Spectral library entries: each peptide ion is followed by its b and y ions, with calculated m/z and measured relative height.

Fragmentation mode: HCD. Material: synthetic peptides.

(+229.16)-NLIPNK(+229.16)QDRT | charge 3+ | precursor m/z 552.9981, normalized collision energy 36
120.066 | 3.0 (y1)
276.167 | 42.0 (y2)
344.213 | 40.0 (b1)
457.297 | 100.0 (b2)
544.307 | 41.0 (y7^2)
569.871 | 18.0 (b6^2)
570.381 | 82.0 (b3)
600.849 | 13.0 (y8^2)
633.900 | 13.0 (b7^2)
657.391 | 11.0 (y9^2)
691.414 | 68.0 (b8^2)
781.477 | 4.0 (b5)
990.553 | 4.0 (y6)
1087.606 | 58.0 (y7)
1200.690 | 5.0 (y8)

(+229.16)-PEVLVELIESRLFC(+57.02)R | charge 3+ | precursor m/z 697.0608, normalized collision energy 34
175.119 | 42.0 (y1)
335.150 | 7.0 (y2)
376.205 | 4.0 (y5^2)
419.721 | 94.0 (y6^2)
456.266 | 29.0 (b2)
482.218 | 13.0 (y3)
484.243 | 4.0 (y7^2)
540.785 | 3.0 (y8^2)
555.334 | 46.0 (b3)
595.302 | 20.0 (y4)
597.327 | 56.0 (y9^2)
661.848 | 3.0 (y10^2)
668.418 | 72.0 (b4)
711.382 | 10.0 (y11^2)
747.940 | 14.0 (b11^2)
767.486 | 48.0 (b5)
767.924 | 14.0 (y12^2)
804.482 | 6.0 (b12^2)
817.458 | 32.0 (y13^2)
838.435 | 8.0 (y6)
878.016 | 12.0 (b13^2)
881.980 | 10.0 (y14^2)
896.529 | 100.0 (b6)
958.032 | 43.0 (b14^2)
1009.613 | 43.0 (b7)
1080.562 | 3.0 (y8)
1122.697 | 8.0 (b8)
1193.646 | 4.0 (y9)
1251.740 | 14.0 (b9)
1322.688 | 2.0 (y10)
1421.757 | 3.0 (y11)

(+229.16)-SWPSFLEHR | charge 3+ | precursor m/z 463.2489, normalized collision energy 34
156.593 | 4.0 (y2^2)
175.119 | 29.0 (y1)
277.656 | 11.0 (y4^2)
312.178 | 54.0 (y2)
317.202 | 23.0 (b1)
351.190 | 5.0 (y5^2)
441.220 | 50.0 (y3)
443.233 | 5.0 (y7^2)
503.282 | 100.0 (b2)
554.305 | 59.0 (y4)
687.366 | 35.0 (b4)
701.373 | 40.0 (y5)
788.405 | 26.0 (y6)
834.435 | 14.0 (b5)
885.458 | 3.0 (y7)

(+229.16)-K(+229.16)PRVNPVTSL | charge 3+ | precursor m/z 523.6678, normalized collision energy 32
132.102 | 44.0 (y1)
219.134 | 100.0 (y2)
294.218 | 8.0 (b1^2)
320.182 | 17.3 (y3)
420.795 | 4.0 (b3^2)
516.303 | 2.7 (y5)
527.350 | 32.0 (b5^2)
575.877 | 13.3 (b6^2)
587.428 | 2.7 (b1)
625.411 | 85.4 (b7^2)
675.935 | 82.7 (b8^2)
719.451 | 41.3 (b9^2)
982.568 | 1.3 (y9)

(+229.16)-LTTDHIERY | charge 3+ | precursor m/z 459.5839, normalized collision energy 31
182.081 | 2.0 (y1)
338.182 | 8.0 (y2)
343.254 | 9.0 (b1)
359.188 | 23.0 (y5^2)
399.221 | 44.0 (b5^2)
416.701 | 3.0 (y6^2)
444.302 | 11.0 (b2)
455.763 | 2.0 (b6^2)
467.225 | 42.0 (y3)
517.749 | 4.0 (y8^2)
520.285 | 3.0 (b7^2)
545.350 | 8.0 (b3)
580.309 | 68.0 (y4)
598.335 | 1.0 (b8^2)
660.377 | 100.0 (b4)
717.368 | 14.0 (y5)
797.435 | 7.0 (b5)
832.395 | 4.0 (y6)
933.442 | 2.0 (y7)
1034.490 | 3.0 (y8)

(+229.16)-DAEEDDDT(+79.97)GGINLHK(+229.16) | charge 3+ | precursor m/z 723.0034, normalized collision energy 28
257.171 | 53.0 (y2^2)
313.713 | 22.0 (y3^2)
345.197 | 14.0 (b1)
370.734 | 45.0 (y4^2)
376.276 | 88.0 (y1)
416.234 | 6.0 (b2)
427.276 | 19.0 (y5^2)
455.787 | 12.0 (y6^2)
484.298 | 53.0 (y7^2)
513.335 | 100.0 (y2)
545.277 | 12.0 (b3)
574.805 | 14.0 (y8^2)
626.419 | 29.0 (y3)
632.318 | 9.0 (y9^2)
740.462 | 44.0 (y4)
789.346 | 21.0 (b5)
904.373 | 21.0 (b6)
1019.400 | 29.0 (b7)
1314.457 | 9.0 (b10)

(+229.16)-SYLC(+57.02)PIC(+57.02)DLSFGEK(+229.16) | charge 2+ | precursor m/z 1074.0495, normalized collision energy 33
317.202 | 35.0 (b1)
376.276 | 83.0 (y1)
480.266 | 56.0 (b2)
505.318 | 16.0 (y2)
562.340 | 39.0 (y3)
593.350 | 81.0 (b3)
697.863 | 8.0 (y10^2)
709.408 | 29.0 (y4)
753.380 | 100.0 (b4)
777.878 | 9.0 (y11^2)
796.440 | 27.0 (y5)
909.524 | 54.0 (y6)
963.517 | 19.0 (b6)
1024.551 | 16.0 (y7)
1184.582 | 23.0 (y8)
1238.575 | 32.0 (b8)
1351.659 | 8.0 (b9)
1394.719 | 53.0 (y10)
1554.749 | 15.0 (y11)

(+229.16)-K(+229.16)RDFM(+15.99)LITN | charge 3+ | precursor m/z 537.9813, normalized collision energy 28
133.061 | 58.3 (y1)
234.108 | 66.7 (y2)
429.782 | 25.0 (b3^2)
460.277 | 91.7 (y4)
576.834 | 8.3 (b5^2)
633.376 | 50.0 (b6^2)
689.918 | 100.0 (b7^2)
740.442 | 50.0 (b8^2)

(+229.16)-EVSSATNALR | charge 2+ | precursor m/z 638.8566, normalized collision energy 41
175.119 | 100.0 (y1)
288.203 | 8.0 (y2)
359.213 | 65.0 (b1)
458.281 | 25.0 (b2)
473.283 | 6.0 (y4)
545.313 | 21.0 (b3)
574.331 | 5.0 (y5)
632.345 | 31.0 (b4)
645.368 | 6.0 (y6)
703.382 | 34.0 (b5)
732.400 | 8.0 (y7)
804.430 | 22.0 (b6)
819.432 | 20.0 (y8)
918.500 | 45.0 (y9)
989.510 | 11.0 (b8)